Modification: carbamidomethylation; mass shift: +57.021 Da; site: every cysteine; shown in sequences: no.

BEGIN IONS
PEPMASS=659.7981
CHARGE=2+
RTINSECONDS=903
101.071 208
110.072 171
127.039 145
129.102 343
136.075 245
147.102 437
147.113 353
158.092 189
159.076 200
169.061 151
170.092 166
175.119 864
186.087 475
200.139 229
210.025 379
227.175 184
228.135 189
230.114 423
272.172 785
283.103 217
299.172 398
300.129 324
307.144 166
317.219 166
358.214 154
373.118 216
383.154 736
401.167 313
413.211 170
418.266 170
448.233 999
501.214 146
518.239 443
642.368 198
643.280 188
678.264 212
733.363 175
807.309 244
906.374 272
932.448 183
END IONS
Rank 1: GQNLVECPNCK, probability 99%
Elemental formula: C52H87N17O19S2
Calculated monoisotopic mass: 1317.5806 Da
Matched intensity: 32%
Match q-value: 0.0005
From protein: Uncharacterized protein (CHLRE_07g340200v5, A8ITK6)
Residues: 278-288
Taxon: Chlamydomonas reinhardtii
Observed mass: 1317.582 Da
Residues the ladder does not order: G1-Q2, P8-N9
Matched peaks: Imm-Q = 101.071; y1-H2O = 129.102; y1 = 147.113; a2 = 158.092; b2-NH3 = 169.061; b2 = 186.087; b3-NH3 = 283.103; b3 = 300.129; y2 = 307.144; b4 = 413.211; y4-NH3 = 501.214; y4 = 518.239; y5 = 678.264; y6 = 807.309; y7 = 906.374

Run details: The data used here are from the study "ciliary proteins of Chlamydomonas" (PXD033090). The analysed material came from Chlamydomonas reinhardtii. Conditions of this sample: strain: 21gr (CC-1690, mt+); genotype: wild type; material: cilia. The protein sample was treated with trypsin for digestion. Fragmentation was carried out by HCD, with Q Exactive HF as the instrument.